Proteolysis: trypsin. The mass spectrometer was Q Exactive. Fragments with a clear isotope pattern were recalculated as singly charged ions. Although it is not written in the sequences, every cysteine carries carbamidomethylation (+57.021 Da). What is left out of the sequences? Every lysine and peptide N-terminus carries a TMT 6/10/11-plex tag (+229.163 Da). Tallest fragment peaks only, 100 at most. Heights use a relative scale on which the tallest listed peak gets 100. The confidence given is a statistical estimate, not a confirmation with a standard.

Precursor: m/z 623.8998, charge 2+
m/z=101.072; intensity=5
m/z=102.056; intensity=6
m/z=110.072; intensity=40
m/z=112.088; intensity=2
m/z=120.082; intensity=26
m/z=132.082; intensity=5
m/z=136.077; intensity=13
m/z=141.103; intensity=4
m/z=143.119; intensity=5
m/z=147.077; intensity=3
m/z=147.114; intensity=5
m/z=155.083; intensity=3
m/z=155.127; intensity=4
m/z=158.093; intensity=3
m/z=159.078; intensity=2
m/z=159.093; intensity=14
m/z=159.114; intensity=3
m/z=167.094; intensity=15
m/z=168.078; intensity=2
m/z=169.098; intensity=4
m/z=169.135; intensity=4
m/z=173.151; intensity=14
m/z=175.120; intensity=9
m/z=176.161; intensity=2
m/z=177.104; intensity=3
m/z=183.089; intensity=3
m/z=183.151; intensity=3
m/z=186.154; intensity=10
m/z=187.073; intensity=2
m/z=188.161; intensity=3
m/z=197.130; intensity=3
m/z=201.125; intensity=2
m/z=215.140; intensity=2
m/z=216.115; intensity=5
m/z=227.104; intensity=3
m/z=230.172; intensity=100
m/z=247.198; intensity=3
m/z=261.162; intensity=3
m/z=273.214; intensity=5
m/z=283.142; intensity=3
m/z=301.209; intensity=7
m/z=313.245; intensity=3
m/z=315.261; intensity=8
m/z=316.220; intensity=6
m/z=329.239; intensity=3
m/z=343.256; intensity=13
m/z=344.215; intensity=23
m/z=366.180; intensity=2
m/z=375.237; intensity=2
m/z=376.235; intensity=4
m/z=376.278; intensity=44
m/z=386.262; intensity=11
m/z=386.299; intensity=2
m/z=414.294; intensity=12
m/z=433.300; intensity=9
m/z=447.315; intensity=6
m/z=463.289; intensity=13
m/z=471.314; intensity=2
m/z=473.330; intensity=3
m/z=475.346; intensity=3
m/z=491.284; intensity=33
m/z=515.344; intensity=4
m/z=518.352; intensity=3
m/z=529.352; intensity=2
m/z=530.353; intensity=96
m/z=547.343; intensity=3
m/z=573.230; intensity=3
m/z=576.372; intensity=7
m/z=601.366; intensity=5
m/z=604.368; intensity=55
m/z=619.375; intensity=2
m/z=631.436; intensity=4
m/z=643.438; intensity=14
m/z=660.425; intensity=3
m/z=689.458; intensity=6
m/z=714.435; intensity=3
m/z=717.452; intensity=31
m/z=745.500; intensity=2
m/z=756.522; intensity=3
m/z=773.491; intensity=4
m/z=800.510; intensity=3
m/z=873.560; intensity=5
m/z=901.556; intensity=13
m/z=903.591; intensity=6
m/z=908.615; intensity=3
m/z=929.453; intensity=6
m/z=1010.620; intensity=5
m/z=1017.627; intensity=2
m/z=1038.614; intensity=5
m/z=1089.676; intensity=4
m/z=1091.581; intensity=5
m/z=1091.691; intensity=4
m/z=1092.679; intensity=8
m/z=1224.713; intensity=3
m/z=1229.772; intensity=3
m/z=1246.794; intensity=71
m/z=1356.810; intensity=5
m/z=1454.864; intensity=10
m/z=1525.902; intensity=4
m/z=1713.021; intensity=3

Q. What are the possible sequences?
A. NFLIPGK
Reliability: high, 99%

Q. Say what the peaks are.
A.
376.278	y1
433.300	y2
530.353	y3
643.438	y4
756.522	y5
903.591	y6
344.215	b1
491.284	b2
604.368	b3
717.452	b4
316.220	a1
463.289	a2
576.372	a3
689.458	a4
1246.794	precursor
120.082	Imm-F
230.172	whole tag

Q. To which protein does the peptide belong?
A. Large ribosomal subunit protein bL9 (rplI, Q0K9E8), residues 28 to 34.

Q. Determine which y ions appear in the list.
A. y1, y2, y3, y4, y5 and y6.

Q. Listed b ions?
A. b1, b2, b3 and b4.

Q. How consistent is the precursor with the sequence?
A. Taking 623.8998 as the calculated m/z, the error equals 0.0 ppm.